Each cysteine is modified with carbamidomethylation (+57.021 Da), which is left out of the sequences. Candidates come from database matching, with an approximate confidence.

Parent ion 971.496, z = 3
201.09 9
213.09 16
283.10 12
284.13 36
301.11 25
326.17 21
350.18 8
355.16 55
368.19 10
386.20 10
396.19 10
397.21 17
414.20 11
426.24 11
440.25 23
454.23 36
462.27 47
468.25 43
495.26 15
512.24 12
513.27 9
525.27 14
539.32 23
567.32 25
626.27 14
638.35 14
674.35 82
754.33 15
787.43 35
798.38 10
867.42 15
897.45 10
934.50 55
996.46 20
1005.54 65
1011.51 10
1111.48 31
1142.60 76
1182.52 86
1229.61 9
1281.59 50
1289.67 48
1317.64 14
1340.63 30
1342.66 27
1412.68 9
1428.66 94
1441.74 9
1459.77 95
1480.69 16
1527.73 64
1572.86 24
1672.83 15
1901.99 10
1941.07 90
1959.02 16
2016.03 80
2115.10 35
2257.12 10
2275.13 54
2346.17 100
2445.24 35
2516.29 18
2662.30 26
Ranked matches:
  LPDAAVACVGGGSNAIGLFHAFLPDTSVR (prob. 99%)
Modified residues: only the fixed ones
Chemical formula: C129H202N36O39S
Intensity explained: 64%
Backbone bonds with an ion: 18 of 28
Protein: Tryptophan synthase beta chain (trpB, A0ABY3ZAP8)
Organism: Streptomyces rimosus
Order not fixed by the main ion series: L1-D3, G12-A15, G17-L18, P24-D25, T26-R29
What each peak is: 213.09 is internal PD | 284.13 is internal PDA | 326.17 is b3 | 355.16 is internal PDAA | 386.20 is internal SNAI | 397.21 is b4 | 440.25 is a5 | 454.23 is internal PDAAV | 462.27 is y4 | 468.25 is b5 | 525.27 is internal PDAAVA | 539.32 is a6 | 567.32 is b6 | 638.35 is b7 | 674.35 is y6 | 787.43 is y7 | 798.38 is b8 | 897.45 is b9 | 934.50 is y8 | 1005.54 is y9 | 1142.60 is y10 | 1289.67 is y11 | 1340.63 is b15 | 1342.66 is y27-18^2 | 1459.77 is y13 | 1572.86 is y14 | 1901.99 is y18 | 1959.02 is y19 | 2016.03 is y20 | 2115.10 is y21 | 2257.12 is y22-18 | 2275.13 is y22 | 2346.17 is y23 | 2445.24 is y24 | 2516.29 is y25

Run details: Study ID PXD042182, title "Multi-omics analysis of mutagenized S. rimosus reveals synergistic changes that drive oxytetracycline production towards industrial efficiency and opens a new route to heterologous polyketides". organism=Streptomyces rimosus subsp. rimosus. The sample: material: cells. The digest was prepared with trypsin. What were the spectra measured on? Q Exactive HF. The peak lists were processed by MaxQuant, which moves fragments of known charge to their 1+ m/z.